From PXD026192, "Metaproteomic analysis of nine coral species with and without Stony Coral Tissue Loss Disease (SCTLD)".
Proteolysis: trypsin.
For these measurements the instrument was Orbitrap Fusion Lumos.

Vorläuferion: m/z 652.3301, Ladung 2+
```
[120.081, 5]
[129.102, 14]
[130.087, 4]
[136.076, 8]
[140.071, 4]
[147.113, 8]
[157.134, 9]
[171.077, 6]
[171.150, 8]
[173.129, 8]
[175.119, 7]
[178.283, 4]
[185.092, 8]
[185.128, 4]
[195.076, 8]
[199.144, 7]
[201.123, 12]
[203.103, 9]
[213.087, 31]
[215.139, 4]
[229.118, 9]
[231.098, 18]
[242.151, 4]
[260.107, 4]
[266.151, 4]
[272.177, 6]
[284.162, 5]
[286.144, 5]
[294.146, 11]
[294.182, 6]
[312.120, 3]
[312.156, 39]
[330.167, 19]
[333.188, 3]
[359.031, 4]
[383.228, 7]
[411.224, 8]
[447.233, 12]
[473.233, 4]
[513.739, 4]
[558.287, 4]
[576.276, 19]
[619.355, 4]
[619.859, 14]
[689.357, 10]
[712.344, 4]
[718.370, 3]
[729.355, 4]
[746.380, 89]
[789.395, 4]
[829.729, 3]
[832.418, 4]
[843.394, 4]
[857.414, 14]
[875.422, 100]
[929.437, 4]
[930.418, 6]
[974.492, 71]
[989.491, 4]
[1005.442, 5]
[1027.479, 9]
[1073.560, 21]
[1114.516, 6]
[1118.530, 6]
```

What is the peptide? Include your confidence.
ETVVEGLENTGR
Estimated probability: 99%

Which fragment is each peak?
[(175.119, "y1"), (333.188, "y3"), (447.233, "y4"), (576.276, "y5"), (689.357, "y6"), (746.380, "y7"), (875.422, "y8"), (974.492, "y9"), (1073.560, "y10"), (231.098, "b2"), (330.167, "b3"), (729.355, "y7-17"), (213.087, "b2-18"), (312.156, "b3-18"), (411.224, "b4-18"), (203.103, "a2"), (171.150, "int. VV-28"), (173.129, "int. TV-28"), (199.144, "int. VV"), (201.123, "int. TV"), (229.118, "int. VE")]

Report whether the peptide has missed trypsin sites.
No site was missed.

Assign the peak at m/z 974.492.
The identity of the m/z 974.492 peak is y9: the last 9 residues (VEGLENTGR), charge 1+.

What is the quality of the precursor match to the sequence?
Against the calculated m/z of 652.3281, the error is +3.1 ppm.

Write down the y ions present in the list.
y1, y3, y4, y5, y6, y7, y8, y9 and y10.